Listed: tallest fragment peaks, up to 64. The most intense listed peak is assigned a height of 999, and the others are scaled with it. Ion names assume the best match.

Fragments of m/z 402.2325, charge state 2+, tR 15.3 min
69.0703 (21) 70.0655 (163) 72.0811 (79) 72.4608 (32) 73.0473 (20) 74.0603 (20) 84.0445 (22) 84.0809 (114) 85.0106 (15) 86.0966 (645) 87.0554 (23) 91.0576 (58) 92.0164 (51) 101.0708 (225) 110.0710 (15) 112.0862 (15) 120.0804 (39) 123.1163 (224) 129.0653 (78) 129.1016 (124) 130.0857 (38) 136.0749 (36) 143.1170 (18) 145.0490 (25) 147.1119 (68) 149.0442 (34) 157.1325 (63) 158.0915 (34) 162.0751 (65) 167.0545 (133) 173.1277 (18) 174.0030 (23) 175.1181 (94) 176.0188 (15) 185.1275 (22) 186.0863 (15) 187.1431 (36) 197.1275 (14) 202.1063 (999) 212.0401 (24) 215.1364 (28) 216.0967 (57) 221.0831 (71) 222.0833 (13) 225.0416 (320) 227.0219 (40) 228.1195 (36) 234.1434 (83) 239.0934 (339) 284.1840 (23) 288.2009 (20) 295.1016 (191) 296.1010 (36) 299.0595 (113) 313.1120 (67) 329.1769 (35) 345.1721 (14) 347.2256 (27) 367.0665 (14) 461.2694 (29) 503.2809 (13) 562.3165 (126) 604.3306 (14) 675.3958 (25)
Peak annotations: immonium T = 74.0603 | immonium K-NH3 = 84.0809 | immonium L/I = 86.0966 | immonium N = 87.0554 | a2 = 101.0708 | b2 = 129.0653 | y1-H2O = 129.1016 | y1-NH3 = 130.0857 | y1 = 147.1119 | y2 = 234.1434 | y3 = 347.2256 | y4 = 461.2694 | y5 = 562.3165 | y6 = 675.3958
Peptide call: GAITNLSK, 0.99
Calculated mass: 802.4549 Da
Precursor error: -5.5 ppm
Share of listed intensity explained: 30%
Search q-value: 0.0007
Protein match: Magnesium transporter MgtE (mgtE, A0A0K2GGS2)
Organism: Nitrospira moscoviensis
Order not shown by the fragments: G1-A2

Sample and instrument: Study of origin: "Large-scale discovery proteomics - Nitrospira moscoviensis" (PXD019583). Sample from Nitrospira moscoviensis. Recorded for this sample: run type: fraction series; strain: M-1; genome: NZ_CP011801.1; material: cells; medium: NOB mineral salts medium with nitrite; setting: membrane bioreactor, steady state; extract: soluble protein fraction, high pH reversed-phase fractionated; fraction: high pH fraction 2. Protease: trypsin. Data acquired on Q Exactive.